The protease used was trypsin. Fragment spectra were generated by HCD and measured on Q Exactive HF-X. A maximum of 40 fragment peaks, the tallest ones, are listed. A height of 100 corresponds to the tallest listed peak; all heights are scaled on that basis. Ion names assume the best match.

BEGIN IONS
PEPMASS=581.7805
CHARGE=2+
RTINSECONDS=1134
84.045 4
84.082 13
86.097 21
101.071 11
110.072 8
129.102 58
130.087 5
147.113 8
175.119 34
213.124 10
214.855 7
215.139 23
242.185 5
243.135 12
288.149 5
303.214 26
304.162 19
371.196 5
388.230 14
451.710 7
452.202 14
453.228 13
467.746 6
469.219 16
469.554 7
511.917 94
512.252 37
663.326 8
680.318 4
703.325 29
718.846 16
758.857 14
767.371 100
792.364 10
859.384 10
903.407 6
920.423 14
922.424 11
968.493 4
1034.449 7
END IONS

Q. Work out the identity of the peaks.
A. 175.119 y1 | 303.214 y2 | 663.326 y5 | 792.364 y6 | 920.423 y7 | 243.135 b2 | 371.196 b3 | 903.407 y7-NH3 | 451.710 y7-H2O²⁺ | 452.202 y7-NH3²⁺ | 215.139 a2 | 84.045 imm E-H2O | 84.082 imm K-NH3 | 86.097 imm L/I | 101.071 imm Q

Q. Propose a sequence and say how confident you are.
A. LEQENMDKR
Confidence: confident

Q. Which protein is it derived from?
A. Zinc finger CCCH domain-containing protein 13 (Zc3h13, E9Q784), residues 180 to 188.

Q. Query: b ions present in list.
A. b2 and b3.

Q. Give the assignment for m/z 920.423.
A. The ion observed at m/z 920.423 is y7. It represents the last 7 residues (QENMDKR), charge 1+.

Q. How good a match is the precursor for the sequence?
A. The m/z calculates to 581.7797, so the error is +1.4 ppm.